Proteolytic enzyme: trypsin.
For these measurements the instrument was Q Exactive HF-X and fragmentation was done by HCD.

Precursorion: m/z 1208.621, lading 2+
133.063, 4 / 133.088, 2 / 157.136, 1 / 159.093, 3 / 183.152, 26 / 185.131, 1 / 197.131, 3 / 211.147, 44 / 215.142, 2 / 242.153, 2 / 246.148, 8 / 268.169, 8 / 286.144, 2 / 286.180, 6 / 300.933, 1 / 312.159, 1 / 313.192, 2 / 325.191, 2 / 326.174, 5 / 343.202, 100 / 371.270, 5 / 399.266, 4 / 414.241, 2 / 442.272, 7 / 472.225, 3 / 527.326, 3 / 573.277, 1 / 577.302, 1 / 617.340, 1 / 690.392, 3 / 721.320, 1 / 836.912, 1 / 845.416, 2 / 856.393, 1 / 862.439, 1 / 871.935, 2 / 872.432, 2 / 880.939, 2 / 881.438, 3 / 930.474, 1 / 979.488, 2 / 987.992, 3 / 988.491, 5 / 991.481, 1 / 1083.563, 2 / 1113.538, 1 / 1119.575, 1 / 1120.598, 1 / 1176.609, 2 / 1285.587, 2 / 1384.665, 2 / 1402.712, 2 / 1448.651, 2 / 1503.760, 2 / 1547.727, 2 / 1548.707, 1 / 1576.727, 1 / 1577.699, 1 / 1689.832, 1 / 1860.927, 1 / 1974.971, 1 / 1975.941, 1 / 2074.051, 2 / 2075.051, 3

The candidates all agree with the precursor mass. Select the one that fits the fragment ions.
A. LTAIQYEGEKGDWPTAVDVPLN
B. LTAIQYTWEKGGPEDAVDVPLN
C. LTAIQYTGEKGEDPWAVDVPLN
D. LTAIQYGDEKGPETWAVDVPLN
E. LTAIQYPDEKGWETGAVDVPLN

D

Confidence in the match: secure
Assignments:
y3 343.202
PL internal 211.147
PL-CO internal 183.152
b3-H2O 268.169
y2 246.148
y4 442.272
b3 286.180
b18^2+ iso1 988.491
y3-NH3 326.174
a4 371.270
b4 399.266
y1 133.063
b5 527.326
b2-H2O 197.131
b18^2+ 987.992
b6 690.392
imm(W) 159.093
WAVD internal 472.225
b16^2+ iso1 881.438
b19 iso1 2075.051
IQ internal 242.153
b16-NH3^2+ 872.432
b16^2+ 880.939
TAIQ internal 414.241
b15^2+ 845.416
AVD internal 286.144
b16-H2O^2+ 871.935
AIQ internal 313.192
b13 1402.712
y3-H2O 325.191
b11 1176.609
b2 215.142
b14 1503.760
b19 2074.051
b9 991.481
b8 862.439
b15-NH3^2+ 836.912
b10 1119.575
DVP internal 312.159
AI-CO internal 157.136
AI internal 185.131
b18 1974.971
b15 1689.832
b17^2+ 930.474